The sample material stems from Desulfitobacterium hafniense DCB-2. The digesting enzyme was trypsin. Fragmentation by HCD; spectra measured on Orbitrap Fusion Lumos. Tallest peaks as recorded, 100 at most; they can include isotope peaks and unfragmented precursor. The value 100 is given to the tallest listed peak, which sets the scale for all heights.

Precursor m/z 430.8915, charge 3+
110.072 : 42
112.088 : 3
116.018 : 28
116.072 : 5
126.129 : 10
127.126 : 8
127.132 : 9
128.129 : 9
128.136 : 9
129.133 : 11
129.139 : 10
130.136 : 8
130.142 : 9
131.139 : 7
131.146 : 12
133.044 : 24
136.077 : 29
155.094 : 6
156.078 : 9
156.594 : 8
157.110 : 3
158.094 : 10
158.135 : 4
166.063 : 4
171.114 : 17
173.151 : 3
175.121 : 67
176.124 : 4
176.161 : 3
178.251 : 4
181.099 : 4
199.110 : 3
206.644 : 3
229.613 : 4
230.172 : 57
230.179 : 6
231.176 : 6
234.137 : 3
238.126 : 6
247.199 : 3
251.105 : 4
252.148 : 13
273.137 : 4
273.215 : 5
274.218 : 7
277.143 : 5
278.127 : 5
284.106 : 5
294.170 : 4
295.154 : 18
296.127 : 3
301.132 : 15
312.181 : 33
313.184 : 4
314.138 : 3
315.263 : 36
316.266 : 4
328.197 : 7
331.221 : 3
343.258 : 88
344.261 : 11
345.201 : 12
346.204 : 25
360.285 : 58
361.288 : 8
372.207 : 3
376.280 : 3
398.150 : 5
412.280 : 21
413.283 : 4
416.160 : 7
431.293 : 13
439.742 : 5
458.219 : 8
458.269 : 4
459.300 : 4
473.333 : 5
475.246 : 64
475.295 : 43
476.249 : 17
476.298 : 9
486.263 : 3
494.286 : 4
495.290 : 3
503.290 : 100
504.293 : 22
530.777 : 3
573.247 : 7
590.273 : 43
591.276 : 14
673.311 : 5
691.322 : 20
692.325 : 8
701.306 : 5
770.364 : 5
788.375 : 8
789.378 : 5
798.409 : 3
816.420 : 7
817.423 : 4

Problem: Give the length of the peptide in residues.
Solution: Its length is 8 residues.

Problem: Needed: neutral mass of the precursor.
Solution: 1289.653 Da, from (m/z − 1.00728) × 3.

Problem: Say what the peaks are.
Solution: 175.121 = y1 +R; 312.181 = y2 +H; 156.594 = y2^2; 475.246 = y3 +Y; 238.126 = y3^2; 590.273 = y4 +D; 691.322 = y5 +T; 788.375 = y6 +P; 343.258 = b1 +(tmt)-L; 503.290 = b2 +C(cam); 816.420 = b5 +PTD; 157.110 = y1-H2O; 158.094 = y1-NH3; 294.170 = y2-H2O; 295.154 = y2-NH3; 458.219 = y3-NH3; 229.613 = y3-NH3^2; 573.247 = y4-NH3; 673.311 = y5-H2O; 770.364 = y6-H2O; 798.409 = b5-H2O; 315.263 = a1; 475.295 = a2; 171.114 = internal PT-CO; 181.099 = internal PT-H2O; 199.110 = internal PT; 273.137 = internal YH-CO; 296.127 = internal PTD-H2O; 301.132 = internal YH; 314.138 = internal PTD; 416.160 = internal DYH; 110.072 = immonium H; 112.088 = immonium R-NH3; 133.044 = immonium C(cam); 136.077 = immonium Y; 230.172 = intact tag; 126.129 = tag reporter; 127.126 = tag reporter; 127.132 = tag reporter; 128.129 = tag reporter; 128.136 = tag reporter; 129.133 = tag reporter; 129.139 = tag reporter; 130.136 = tag reporter; 130.142 = tag reporter; 131.139 = tag reporter; 131.146 = tag reporter; 176.124 = y1 M+1; 231.176 = intact tag M+1; 313.184 = y2 M+1; 316.266 = a1 M+1; 344.261 = b1 M+1; 476.249 = y3 M+1; 476.298 = a2 M+1; 504.293 = b2 M+1; 591.276 = y4 M+1; 692.325 = y5 M+1; 789.378 = y6 M+1; 817.423 = b5 M+1

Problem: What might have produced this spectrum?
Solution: (tmt)-LC(cam)PTDYHR, probability 0.99

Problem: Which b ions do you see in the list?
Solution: b1, b2 and b5.

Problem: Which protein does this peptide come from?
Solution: Phosphatidylserine decarboxylase proenzyme (psd, B8FQ96), residues 160 to 167.

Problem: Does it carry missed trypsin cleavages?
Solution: No site was missed.

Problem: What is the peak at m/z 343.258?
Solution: m/z 343.258, ion b1, the first residue (L), charge 1+.